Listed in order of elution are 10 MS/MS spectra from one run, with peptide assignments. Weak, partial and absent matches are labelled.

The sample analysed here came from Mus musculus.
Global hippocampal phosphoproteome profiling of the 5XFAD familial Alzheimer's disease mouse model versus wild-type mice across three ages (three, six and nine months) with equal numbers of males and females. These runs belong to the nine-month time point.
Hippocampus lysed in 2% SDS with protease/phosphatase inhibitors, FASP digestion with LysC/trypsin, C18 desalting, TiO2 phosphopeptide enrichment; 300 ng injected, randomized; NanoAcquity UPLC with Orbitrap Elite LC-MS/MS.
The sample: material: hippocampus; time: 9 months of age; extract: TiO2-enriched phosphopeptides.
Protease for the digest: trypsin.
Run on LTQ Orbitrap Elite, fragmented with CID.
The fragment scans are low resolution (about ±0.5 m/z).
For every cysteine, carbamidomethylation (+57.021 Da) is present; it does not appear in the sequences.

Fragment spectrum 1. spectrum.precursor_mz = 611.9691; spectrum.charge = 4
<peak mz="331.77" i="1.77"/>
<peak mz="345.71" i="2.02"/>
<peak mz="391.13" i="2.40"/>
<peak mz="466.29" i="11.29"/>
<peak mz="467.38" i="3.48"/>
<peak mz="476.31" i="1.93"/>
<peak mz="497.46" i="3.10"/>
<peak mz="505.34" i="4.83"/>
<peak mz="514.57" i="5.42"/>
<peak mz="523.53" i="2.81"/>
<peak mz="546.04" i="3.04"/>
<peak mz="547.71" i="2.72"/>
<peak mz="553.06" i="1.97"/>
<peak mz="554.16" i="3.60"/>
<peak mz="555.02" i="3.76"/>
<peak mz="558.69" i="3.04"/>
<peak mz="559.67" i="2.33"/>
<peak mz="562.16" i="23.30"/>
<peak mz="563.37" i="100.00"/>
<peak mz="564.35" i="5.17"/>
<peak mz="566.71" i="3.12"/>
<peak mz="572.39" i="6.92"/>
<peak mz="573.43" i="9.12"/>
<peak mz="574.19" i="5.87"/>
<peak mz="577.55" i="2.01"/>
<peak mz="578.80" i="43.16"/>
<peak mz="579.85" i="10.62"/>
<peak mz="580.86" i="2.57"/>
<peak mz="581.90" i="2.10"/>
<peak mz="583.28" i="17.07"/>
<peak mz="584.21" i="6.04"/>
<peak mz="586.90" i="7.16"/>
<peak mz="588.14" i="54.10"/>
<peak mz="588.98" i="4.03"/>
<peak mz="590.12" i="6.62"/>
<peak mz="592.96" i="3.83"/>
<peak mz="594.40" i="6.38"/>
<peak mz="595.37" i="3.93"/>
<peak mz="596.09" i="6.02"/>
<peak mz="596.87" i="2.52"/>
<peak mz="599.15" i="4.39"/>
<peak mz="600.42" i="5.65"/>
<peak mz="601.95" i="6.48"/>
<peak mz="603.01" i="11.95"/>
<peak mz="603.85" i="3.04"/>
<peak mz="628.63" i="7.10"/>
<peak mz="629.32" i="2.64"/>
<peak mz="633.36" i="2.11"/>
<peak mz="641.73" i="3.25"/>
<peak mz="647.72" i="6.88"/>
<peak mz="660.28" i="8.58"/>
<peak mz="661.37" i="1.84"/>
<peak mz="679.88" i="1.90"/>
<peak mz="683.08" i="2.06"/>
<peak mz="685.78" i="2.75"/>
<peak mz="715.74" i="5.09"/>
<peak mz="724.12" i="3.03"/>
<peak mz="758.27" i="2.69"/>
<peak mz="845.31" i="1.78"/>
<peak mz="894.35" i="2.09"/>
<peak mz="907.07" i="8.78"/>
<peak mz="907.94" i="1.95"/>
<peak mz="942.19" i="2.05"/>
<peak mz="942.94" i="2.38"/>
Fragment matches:
m/z 391.13: y3 +DTR
m/z 562.16: y5 +GN
m/z 633.36: y6 +A
m/z 907.07: b15++
Candidate: DCKEEENKS(+79.97)SS(+79.97)EGGDAGNDTR - 0.50; DCKEEENKSS(+79.97)S(+79.97)EGGDAGNDTR - 0.30; DCKEEENKS(+79.97)S(+79.97)SEGGDAGNDTR - 0.15

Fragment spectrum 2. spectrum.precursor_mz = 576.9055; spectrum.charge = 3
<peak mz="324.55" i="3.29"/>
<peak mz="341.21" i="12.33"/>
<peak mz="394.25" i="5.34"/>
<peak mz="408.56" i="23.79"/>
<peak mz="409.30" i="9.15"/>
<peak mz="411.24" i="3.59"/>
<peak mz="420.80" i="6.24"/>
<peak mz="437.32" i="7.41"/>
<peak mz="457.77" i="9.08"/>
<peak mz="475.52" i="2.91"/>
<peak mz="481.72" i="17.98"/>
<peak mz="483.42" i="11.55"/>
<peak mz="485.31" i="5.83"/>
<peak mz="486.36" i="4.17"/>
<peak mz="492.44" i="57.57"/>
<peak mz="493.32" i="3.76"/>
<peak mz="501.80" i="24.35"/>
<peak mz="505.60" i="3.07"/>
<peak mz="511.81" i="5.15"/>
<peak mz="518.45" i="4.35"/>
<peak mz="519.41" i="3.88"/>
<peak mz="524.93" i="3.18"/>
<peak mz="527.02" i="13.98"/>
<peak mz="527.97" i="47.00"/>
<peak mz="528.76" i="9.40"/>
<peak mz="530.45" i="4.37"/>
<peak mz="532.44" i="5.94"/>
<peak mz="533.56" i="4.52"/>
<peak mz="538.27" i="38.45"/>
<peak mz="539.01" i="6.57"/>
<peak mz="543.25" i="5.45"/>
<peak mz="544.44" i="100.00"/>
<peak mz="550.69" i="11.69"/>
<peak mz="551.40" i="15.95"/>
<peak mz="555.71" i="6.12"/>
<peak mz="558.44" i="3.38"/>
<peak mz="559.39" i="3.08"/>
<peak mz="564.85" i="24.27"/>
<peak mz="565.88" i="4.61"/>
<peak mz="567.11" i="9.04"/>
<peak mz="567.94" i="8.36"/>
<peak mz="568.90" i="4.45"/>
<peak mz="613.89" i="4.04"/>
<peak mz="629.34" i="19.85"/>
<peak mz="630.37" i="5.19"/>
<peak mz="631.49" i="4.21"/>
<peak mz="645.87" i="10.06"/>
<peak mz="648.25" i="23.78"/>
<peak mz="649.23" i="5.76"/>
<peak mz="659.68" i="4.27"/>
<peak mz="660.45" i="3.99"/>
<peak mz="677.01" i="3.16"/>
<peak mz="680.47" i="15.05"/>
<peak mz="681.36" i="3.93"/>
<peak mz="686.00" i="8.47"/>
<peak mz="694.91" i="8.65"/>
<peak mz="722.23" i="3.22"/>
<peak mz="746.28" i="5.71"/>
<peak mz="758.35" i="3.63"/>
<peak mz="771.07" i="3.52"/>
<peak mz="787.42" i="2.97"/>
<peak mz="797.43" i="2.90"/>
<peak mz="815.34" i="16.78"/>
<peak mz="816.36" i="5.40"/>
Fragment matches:
m/z 341.21: y3 +PPK
m/z 485.31: y5 +GS
m/z 629.34: y7 +GS
m/z 758.35: y8 +E
m/z 815.34: y9 +G
m/z 492.44: y11++ +PA
m/z 746.28: b6
m/z 457.77: b8++ +PA
m/z 550.69: b10++ +GE
m/z 648.25: b6-H3PO4
m/z 437.32: b9-H3PO4++
m/z 501.80: b10-H3PO4++
m/z 645.87: b14-H3PO4++
m/z 408.56: y9++ or b8-H3PO4++
m/z 544.44: parent-H3PO4+++
m/z 630.37: y7 isotope
m/z 649.23: b6-H3PO4 isotope
Candidate: SRS(+79.97)PGT(+79.97)PAGEGSGSPPK - 0.60; S(+79.97)RS(+79.97)PGTPAGEGSGSPPK - 0.25; S(+79.97)RSPGT(+79.97)PAGEGSGSPPK - 0.10

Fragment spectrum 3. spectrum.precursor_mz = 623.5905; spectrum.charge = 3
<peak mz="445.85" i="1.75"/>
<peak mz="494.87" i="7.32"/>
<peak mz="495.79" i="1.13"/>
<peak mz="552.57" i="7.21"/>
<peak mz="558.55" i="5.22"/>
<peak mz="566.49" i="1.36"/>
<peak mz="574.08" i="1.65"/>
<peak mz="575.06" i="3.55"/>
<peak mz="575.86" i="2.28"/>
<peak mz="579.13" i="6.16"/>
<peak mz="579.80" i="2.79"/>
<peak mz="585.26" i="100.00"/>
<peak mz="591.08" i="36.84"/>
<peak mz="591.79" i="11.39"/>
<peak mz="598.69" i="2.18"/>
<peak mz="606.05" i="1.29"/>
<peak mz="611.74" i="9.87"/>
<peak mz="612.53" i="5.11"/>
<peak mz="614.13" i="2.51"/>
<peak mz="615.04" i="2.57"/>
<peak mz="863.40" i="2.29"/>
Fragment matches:
m/z 552.57: y8++
m/z 611.74: y9-H2O++
m/z 863.40: b7-H2O
m/z 591.08: parent-H3PO4+++
Candidate: EEQELHDIHS(+79.97)TRS(+79.97)K - 0.30; EEQELHDIHST(+79.97)RS(+79.97)K - 0.15; EEQELHDIHS(+79.97)T(+79.97)RSK - 0.15

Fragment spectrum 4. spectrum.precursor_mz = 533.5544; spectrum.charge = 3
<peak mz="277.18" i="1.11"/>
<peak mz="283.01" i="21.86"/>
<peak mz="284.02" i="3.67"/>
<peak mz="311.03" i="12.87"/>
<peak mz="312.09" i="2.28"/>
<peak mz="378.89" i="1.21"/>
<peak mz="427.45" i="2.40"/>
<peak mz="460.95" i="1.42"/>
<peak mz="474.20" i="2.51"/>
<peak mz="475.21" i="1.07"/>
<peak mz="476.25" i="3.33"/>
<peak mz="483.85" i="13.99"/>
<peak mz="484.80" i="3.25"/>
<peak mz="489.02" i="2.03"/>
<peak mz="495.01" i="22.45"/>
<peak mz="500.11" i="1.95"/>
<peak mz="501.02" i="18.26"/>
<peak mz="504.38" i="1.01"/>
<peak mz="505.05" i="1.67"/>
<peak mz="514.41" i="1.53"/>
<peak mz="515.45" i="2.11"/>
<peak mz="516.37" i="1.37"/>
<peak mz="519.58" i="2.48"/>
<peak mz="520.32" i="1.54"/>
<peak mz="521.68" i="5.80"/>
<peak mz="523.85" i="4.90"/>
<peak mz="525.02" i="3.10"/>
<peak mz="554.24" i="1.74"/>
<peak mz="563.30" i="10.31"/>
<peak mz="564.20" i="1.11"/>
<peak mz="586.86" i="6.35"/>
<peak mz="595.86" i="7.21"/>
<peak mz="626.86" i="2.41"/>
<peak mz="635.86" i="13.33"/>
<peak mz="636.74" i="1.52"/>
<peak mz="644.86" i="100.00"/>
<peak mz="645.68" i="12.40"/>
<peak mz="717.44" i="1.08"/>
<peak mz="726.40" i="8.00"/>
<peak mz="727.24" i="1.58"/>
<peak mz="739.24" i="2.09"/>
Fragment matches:
m/z 476.25: y9++
m/z 644.86: y12++ +YSS
m/z 726.40: y13++ +Y
m/z 311.03: b2 +FY
m/z 474.20: b3 +Y
m/z 427.45: y9-H3PO4++
m/z 595.86: y12-H3PO4++
m/z 635.86: y12-H2O++
m/z 283.01: a2
m/z 563.30: y11++ or b10-H2O++
m/z 501.02: parent-H3PO4+++
m/z 475.21: b3 isotope
Candidate: FYYSSGSSS(+79.97)PTHAK - 0.55; FYYSSGS(+79.97)SSPTHAK - 0.25; FYYSSGSS(+79.97)SPTHAK - 0.10

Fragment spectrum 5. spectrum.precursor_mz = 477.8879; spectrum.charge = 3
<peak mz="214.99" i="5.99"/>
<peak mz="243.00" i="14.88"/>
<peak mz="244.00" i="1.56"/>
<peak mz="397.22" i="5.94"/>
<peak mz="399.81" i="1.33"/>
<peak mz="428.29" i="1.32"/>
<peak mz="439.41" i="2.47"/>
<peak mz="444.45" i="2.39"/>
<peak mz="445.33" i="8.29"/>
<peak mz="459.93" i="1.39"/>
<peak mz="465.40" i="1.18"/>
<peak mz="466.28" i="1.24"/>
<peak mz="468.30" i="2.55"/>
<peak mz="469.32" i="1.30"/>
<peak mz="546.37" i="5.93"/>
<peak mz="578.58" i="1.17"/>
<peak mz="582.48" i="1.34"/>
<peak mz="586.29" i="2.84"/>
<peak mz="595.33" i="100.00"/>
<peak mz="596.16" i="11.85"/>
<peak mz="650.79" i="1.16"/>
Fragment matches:
m/z 595.33: y11++
m/z 397.22: y11+++
m/z 243.00: b2 +LE
m/z 546.37: y11-H3PO4++
m/z 586.29: y11-H2O++
m/z 468.30: b10-H3PO4++
m/z 445.33: parent-H3PO4+++
Candidate: LEPAASSLS(+79.97)PDHK - 0.45; LEPAASS(+79.97)LSPDHK - 0.10; LEPAAS(+79.97)SLSPDHK - 0.05

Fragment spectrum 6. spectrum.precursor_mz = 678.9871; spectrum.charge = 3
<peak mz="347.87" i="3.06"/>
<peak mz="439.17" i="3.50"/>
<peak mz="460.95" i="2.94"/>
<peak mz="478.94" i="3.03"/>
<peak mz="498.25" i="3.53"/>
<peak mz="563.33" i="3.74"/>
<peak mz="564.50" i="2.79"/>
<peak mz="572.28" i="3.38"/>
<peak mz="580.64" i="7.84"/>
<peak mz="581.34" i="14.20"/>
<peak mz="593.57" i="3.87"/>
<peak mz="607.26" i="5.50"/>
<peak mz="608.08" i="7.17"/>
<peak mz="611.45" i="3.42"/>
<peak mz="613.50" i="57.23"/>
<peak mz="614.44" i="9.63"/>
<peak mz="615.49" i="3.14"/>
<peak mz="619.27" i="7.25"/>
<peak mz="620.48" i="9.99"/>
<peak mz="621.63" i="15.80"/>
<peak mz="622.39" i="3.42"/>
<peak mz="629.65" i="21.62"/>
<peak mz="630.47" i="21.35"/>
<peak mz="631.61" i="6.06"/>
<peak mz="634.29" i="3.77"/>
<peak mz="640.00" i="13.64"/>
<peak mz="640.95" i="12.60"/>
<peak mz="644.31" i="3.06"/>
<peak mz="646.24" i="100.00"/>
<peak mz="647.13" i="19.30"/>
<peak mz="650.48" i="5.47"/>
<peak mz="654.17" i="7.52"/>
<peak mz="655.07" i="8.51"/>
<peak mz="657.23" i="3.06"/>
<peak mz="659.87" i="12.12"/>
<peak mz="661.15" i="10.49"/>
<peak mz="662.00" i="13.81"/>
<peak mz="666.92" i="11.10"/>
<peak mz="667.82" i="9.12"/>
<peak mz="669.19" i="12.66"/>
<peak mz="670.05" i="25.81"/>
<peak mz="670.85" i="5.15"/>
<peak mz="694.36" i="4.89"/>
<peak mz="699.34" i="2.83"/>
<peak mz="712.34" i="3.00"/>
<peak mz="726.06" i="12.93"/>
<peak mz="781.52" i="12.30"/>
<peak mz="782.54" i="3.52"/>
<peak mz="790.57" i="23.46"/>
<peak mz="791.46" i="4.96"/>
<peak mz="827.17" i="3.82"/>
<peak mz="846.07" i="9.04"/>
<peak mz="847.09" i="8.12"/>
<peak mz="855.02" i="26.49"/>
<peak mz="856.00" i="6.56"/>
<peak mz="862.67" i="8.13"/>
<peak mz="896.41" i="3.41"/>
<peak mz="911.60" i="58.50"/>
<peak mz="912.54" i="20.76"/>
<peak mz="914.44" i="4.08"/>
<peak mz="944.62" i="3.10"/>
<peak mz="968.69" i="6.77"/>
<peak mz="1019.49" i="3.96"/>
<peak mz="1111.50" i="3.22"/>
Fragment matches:
m/z 726.06: y14++
m/z 790.57: y15++ +E
m/z 855.02: y16++ +E
m/z 911.60: y17++ +L
m/z 968.69: y18++ +N
m/z 581.34: y6-H2O
m/z 781.52: y15-H2O++
m/z 846.07: y16-H2O++
m/z 862.67: y17-H3PO4++
m/z 613.50: y18-H3PO4+++
m/z 621.63: b12-H3PO4++
m/z 670.05: b13-H3PO4++
Candidate: VNLEESTGVENS(+79.97)PAGARPK - 0.80; VNLEES(+79.97)TGVENSPAGARPK - 0.05

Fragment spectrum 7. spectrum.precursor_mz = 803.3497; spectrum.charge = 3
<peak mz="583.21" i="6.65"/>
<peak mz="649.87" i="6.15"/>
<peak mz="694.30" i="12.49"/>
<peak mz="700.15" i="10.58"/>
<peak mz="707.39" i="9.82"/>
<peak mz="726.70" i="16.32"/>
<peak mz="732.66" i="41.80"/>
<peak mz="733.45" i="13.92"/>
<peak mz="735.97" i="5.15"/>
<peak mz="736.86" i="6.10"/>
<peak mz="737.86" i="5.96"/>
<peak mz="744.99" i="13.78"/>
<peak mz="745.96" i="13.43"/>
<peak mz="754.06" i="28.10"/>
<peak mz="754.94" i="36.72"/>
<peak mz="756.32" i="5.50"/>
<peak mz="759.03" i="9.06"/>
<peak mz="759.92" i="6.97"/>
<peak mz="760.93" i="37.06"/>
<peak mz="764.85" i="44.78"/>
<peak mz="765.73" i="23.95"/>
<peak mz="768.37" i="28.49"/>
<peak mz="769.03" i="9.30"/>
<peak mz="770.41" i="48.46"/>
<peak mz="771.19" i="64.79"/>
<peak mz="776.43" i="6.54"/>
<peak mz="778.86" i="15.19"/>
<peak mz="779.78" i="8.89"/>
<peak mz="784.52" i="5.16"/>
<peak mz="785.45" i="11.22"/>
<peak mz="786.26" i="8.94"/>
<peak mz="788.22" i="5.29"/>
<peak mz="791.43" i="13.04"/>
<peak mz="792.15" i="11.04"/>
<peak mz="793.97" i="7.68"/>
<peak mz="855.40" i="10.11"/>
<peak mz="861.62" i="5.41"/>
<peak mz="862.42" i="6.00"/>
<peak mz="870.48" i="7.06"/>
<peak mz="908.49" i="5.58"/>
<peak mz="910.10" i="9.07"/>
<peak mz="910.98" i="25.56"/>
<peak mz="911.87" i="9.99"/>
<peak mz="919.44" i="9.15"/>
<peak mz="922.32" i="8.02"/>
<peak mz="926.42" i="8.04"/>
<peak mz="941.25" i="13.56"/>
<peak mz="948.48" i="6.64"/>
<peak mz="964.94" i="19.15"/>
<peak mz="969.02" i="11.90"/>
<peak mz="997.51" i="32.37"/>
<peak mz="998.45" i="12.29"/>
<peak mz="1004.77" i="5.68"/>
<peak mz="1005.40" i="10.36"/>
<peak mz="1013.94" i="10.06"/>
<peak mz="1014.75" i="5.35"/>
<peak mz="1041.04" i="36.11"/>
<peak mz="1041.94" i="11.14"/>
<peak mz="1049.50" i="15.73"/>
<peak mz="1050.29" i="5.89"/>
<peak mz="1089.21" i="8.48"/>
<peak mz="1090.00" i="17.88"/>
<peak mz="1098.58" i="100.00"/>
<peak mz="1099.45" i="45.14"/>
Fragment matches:
m/z 649.87: y11++
m/z 707.39: y12++ +D
m/z 764.85: y13++ +D
m/z 855.40: y14++ +T(+79.97)
m/z 919.44: y15++ +Q
m/z 969.02: y16++ +V
m/z 997.51: y17++ +G
m/z 1041.04: y18++ +S
m/z 1098.58: y19++ +D
m/z 732.66: y19+++
m/z 870.48: y15-H3PO4++
m/z 862.42: b8-H2O
Candidate: IVDSGVQT(+79.97)DDEETADRTYASR - 0.90
Share of listed intensity explained: 29% | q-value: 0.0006

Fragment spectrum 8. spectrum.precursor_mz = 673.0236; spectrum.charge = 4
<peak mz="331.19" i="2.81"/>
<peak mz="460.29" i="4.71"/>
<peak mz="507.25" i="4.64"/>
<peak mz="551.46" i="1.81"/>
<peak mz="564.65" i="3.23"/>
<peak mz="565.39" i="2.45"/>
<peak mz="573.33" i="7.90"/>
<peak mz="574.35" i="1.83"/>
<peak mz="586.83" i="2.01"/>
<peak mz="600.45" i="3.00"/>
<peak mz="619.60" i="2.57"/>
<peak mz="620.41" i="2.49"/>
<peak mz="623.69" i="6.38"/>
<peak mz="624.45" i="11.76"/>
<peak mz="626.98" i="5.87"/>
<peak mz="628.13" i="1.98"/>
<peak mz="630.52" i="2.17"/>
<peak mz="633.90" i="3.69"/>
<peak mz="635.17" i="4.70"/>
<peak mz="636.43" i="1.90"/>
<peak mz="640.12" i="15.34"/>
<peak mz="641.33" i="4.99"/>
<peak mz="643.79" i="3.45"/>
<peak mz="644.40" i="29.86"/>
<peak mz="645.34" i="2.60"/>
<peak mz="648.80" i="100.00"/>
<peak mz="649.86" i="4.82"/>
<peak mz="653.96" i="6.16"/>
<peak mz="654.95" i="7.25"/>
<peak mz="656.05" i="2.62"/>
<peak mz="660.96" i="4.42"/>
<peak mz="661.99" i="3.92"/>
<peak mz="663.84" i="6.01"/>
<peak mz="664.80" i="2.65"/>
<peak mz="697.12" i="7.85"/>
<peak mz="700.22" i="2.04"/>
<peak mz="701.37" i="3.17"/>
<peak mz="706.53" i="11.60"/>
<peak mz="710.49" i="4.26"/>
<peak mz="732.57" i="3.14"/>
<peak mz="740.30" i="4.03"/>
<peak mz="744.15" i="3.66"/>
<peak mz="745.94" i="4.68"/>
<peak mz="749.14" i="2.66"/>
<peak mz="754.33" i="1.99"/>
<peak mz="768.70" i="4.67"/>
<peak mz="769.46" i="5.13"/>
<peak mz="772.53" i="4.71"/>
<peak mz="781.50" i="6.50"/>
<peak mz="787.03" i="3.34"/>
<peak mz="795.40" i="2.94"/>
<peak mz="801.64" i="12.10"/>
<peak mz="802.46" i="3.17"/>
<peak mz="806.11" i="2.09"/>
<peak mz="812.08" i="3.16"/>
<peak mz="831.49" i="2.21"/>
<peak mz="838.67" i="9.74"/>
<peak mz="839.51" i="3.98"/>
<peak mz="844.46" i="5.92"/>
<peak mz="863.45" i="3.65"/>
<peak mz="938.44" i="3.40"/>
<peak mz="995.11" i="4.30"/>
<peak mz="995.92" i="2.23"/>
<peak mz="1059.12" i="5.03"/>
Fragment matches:
m/z 331.19: y3 +GVR
m/z 460.29: y4 +E
m/z 573.33: y5 +I
m/z 801.64: y21+++
m/z 769.46: b7
m/z 706.53: b19+++
m/z 551.46: b11-H3PO4++
m/z 586.83: b12-H3PO4++
m/z 838.67: y15++ or y22-H2O+++
m/z 648.80: parent-H3PO4++++
m/z 574.35: y5 isotope
Candidate: TGES(+79.97)ARSEDDAAS(+79.97)GEHDIQIEGVR - 0.40; TGESARS(+79.97)EDDAAS(+79.97)GEHDIQIEGVR - 0.35; T(+79.97)GESARSEDDAAS(+79.97)GEHDIQIEGVR - 0.25

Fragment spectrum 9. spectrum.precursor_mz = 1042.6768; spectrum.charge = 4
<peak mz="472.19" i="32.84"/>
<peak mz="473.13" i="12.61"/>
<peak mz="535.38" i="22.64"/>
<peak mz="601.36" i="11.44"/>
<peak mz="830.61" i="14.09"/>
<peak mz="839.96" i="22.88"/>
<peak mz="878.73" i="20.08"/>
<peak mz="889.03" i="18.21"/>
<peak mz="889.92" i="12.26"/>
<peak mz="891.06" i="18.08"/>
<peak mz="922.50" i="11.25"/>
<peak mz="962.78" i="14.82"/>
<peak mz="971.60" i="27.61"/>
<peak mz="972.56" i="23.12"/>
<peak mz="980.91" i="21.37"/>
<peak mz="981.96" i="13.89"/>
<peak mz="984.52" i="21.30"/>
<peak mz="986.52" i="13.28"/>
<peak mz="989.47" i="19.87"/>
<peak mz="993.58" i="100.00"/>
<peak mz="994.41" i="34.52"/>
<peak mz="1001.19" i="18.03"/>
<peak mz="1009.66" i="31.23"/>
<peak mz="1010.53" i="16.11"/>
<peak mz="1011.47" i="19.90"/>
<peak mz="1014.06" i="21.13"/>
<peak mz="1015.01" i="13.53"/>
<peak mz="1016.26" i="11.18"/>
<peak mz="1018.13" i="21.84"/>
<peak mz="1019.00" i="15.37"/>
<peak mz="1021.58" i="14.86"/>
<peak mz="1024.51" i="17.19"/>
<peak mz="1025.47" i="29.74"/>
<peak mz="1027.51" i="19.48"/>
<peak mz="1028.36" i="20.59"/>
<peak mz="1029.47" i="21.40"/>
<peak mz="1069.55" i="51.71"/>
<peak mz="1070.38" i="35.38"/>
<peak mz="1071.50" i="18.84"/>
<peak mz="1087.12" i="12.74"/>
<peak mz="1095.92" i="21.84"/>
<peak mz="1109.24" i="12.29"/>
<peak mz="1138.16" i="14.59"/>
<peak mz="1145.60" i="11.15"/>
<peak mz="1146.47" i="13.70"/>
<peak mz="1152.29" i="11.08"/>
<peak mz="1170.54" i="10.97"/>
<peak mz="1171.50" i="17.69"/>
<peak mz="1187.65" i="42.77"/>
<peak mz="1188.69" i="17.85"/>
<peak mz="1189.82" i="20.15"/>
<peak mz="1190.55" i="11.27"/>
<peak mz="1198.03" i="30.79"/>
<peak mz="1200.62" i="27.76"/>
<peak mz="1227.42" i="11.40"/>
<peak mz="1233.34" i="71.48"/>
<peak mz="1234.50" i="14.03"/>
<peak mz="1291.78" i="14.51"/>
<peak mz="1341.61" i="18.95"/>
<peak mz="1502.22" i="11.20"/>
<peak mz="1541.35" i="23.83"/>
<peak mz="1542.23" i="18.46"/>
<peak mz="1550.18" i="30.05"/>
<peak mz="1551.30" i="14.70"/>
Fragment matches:
m/z 472.19: y4
m/z 601.36: y5 +E
m/z 1069.55: y9
m/z 535.38: y9++
m/z 1170.54: y10 +T
m/z 1146.47: y20++
m/z 889.03: b16++
m/z 1198.03: b22++
m/z 1550.18: b28++
m/z 1187.65: y21-H2O++
m/z 839.96: b16-H3PO4++
m/z 980.91: b18-H2O++ or y17++
m/z 1095.92: y19++ or b20-H2O++
m/z 473.13: y4 isotope
m/z 1070.38: y9 isotope
Candidate: ETEVS(+79.97)KGSAES(+79.97)PDEGITTTEGEGECEQTPEELEPVEK - 0.20; ETEVSKGS(+79.97)AES(+79.97)PDEGITTTEGEGECEQTPEELEPVEK - 0.15; ET(+79.97)EVSKGSAES(+79.97)PDEGITTTEGEGECEQTPEELEPVEK - 0.10; ETEVSKGSAES(+79.97)PDEGIT(+79.97)TTEGEGECEQTPEELEPVEK - 0.05

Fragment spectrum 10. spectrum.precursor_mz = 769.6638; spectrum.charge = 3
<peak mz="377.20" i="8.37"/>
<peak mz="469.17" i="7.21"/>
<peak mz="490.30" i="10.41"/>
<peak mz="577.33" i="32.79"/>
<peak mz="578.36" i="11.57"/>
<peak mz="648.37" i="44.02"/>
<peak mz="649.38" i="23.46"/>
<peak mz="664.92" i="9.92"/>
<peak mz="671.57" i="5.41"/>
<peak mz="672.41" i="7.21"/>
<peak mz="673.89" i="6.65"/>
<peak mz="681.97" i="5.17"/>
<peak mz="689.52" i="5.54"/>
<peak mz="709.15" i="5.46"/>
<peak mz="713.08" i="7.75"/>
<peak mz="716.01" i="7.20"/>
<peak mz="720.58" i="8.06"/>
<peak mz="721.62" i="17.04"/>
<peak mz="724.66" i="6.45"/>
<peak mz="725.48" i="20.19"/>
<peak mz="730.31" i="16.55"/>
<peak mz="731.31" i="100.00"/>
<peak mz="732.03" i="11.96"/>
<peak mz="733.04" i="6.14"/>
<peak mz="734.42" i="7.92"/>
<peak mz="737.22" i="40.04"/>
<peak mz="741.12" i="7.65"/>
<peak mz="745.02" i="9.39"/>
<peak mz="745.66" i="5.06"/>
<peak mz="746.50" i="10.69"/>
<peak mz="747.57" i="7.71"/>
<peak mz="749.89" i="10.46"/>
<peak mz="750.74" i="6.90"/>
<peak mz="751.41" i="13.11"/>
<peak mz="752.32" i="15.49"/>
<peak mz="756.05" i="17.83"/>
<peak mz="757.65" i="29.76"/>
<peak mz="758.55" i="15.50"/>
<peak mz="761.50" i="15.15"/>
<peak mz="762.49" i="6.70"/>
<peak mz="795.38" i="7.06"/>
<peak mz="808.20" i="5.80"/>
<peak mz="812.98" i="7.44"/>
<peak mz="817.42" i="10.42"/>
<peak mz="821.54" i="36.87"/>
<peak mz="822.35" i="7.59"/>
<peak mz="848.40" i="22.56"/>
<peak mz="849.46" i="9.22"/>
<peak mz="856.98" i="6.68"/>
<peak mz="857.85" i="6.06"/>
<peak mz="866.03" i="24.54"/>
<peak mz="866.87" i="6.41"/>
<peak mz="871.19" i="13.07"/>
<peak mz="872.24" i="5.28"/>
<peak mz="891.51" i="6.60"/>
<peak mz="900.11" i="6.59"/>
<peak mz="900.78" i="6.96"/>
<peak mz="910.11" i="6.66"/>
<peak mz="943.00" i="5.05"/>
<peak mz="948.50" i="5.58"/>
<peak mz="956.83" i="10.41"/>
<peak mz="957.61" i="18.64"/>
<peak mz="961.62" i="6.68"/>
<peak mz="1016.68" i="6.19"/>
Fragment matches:
m/z 377.20: y3 +TEK
m/z 490.30: y4 +L
m/z 577.33: y5 +S
m/z 648.37: y6 +A
m/z 761.50: y7 +L
m/z 848.40: y8 +S
m/z 961.62: y9 +L
m/z 871.19: y16++
m/z 943.00: y18++ +GS
m/z 730.31: b14++
m/z 866.03: b17++ +SLA
m/z 469.17: b6-H3PO4
m/z 664.92: b13-H2O++
m/z 821.54: b16-H2O++
m/z 737.22: parent-H3PO4+++
m/z 578.36: y5 isotope
m/z 649.38: y6 isotope
m/z 762.49: y7 isotope
m/z 849.46: y8 isotope
Candidate: GS(+79.97)PTGSS(+79.97)PNNASELSLASLTEK - 0.55; GS(+79.97)PTGSSPNNAS(+79.97)ELSLASLTEK - 0.20; GSPTGSS(+79.97)PNNAS(+79.97)ELSLASLTEK - 0.05; GSPTGS(+79.97)S(+79.97)PNNASELSLASLTEK - 0.05